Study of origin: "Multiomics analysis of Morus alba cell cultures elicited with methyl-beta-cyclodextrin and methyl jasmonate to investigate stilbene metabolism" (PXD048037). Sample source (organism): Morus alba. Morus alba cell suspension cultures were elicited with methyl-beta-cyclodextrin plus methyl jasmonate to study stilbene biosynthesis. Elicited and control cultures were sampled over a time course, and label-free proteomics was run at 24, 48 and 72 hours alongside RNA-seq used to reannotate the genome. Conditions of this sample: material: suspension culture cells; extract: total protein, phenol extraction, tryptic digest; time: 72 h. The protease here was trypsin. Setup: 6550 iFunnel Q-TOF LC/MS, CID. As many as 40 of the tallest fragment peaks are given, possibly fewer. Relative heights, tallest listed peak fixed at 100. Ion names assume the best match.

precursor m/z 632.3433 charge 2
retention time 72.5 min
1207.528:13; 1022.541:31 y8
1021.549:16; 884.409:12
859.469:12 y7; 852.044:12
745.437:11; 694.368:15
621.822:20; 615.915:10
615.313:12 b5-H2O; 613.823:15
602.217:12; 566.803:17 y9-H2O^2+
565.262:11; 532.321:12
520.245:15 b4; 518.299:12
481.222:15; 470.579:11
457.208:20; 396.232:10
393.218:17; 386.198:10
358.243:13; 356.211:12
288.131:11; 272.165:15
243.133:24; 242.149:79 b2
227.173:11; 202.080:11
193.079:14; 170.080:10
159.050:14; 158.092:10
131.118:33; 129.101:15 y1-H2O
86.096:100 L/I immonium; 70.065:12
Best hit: IQYDLEELIK
Probability: 70%
Other contenders: something unlisted, 30%